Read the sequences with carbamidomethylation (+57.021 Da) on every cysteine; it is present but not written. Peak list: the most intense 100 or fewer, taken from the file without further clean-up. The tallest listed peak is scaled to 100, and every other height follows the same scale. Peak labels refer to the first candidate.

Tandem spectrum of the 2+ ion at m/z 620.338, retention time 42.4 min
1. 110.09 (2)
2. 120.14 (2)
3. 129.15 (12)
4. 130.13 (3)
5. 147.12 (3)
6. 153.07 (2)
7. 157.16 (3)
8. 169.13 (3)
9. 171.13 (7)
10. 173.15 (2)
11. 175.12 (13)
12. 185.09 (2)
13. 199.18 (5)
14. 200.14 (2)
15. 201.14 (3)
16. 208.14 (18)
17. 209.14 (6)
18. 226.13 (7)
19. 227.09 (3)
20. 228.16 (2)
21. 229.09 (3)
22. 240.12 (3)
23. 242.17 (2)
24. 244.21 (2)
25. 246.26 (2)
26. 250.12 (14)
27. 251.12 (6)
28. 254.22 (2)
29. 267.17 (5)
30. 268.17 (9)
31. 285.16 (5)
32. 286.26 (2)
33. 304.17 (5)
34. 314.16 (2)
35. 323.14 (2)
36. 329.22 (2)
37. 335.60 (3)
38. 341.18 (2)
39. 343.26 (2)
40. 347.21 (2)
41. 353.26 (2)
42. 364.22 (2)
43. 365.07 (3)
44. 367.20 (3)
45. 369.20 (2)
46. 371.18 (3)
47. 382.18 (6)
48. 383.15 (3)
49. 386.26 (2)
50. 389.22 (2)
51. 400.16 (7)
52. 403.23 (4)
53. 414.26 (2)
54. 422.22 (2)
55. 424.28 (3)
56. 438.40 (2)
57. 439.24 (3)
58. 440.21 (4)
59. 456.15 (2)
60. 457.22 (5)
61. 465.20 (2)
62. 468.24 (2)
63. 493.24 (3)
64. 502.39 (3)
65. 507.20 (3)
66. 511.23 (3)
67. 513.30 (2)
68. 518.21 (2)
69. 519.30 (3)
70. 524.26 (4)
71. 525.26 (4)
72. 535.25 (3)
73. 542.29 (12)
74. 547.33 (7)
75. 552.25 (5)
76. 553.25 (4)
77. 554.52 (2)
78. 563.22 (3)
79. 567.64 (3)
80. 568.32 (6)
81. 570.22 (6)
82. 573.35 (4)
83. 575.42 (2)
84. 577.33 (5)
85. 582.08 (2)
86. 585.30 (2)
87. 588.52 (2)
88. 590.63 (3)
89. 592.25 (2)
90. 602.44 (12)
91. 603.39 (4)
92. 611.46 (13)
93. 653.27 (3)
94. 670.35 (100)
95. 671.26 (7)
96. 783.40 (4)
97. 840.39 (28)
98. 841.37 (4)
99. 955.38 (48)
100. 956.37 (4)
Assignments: y1 +R (175.12), y2 +E (304.17), y3 +V (403.23), y4 +V (502.39), y5 +A (573.35), y6 +P (670.35), y7 +I (783.40), y8 +G (840.39), y9 +D (955.38), b2 +[Acetyl]-NK (285.16), b3 +D (400.16), b4 +G (457.22), b5 +I (570.22), b2-H2O (267.17), b2-NH3 (268.17), b3-H2O (382.18), b4-H2O (439.24), b4-NH3 (440.21), b5-H2O (552.25), a1 (129.15), y10 2+ or a5 (542.29), prec-H2O 2+ (611.46), y6 isotope (671.26), y8 isotope (841.37), y9 isotope (956.37)
Ranking:
  [Acetyl]-NKDGIPAVVER (prob. 90%)
Modified residues: acetylation on the N-terminus | Chemical formula: C53H90N16O18 | Matched intensity: 56% | Residues whose order the peaks leave open: N1-K2

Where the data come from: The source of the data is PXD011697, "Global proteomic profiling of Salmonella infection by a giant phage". In terms of species, the sample is from Salmonella phage SPN3US. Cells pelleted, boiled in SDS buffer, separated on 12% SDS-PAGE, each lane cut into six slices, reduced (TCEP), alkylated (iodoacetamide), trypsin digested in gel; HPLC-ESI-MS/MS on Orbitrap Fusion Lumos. Recorded for this sample: material: cells; medium: M9CA medium with glucose. The sample was digested using trypsin. Spectrometer: Orbitrap Fusion Lumos. Fragment tolerance: 0.5 m/z.